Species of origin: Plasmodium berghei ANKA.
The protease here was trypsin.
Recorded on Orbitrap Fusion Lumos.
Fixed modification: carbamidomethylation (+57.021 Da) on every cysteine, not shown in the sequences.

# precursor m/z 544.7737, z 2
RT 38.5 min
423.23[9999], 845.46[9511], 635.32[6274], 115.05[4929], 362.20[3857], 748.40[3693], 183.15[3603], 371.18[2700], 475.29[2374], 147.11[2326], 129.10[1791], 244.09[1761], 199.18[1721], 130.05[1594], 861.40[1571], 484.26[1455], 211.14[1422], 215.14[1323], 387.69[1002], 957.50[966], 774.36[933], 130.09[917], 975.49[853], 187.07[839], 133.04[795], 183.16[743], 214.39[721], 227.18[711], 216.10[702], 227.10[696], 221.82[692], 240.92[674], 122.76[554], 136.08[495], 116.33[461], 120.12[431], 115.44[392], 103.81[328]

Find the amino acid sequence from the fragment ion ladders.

For precursor m/z 544.7737 and charge 2+: neutral mass 1087.533 Da.

The y series goes from the C-terminus, and its starting value is water plus a proton (19.018):
y1 147.11: +128.09 = K
y3 362.20: +215.09 = a gap consistent with N + T, or Q + S
y4 475.29: +113.09 = L/I
y5 635.32: +160.03 = C(+57.02)
y6 748.40: +113.08 = L/I
y7 845.46: +97.06 = P
Going from the last y ion to the whole peptide (MH+): 243.08 = a gap consistent with D + Q, or E + N

b series, N-terminal end first, starting from the mass of a proton (1.007):
b? 115.05: +114.04 = a mass that would fit N, or G + G
b? 244.09: +129.04 = E

Putting the steps together: [gap 114.04]EPLCL[gap 215.09]K. This is not a full sequence. L = Leu or Ile.

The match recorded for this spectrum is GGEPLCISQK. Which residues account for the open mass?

The gap of 114.04 is GG, calculated 114.043.
The gap of 215.09 is SQ, calculated 215.091.
Its calculated mass is 1087.533 Da, and the precursor gives 1087.533.

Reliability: confident
What each peak is: 147.11 = y1; 362.20 = y3; 475.29 = y4; 635.32 = y5; 748.40 = y6; 845.46 = y7; 423.23 = y7^2+; 115.05 = b2; 244.09 = b3; 129.10 = y1-H2O; 130.09 = y1-NH3; 216.10 = a3; 183.15 = internal PL-CO; 187.07 = internal GE; 211.14 = internal PL; 227.10 = internal EP; 371.18 = internal PLC; 484.26 = internal PLCI; 133.04 = immonium C(cam)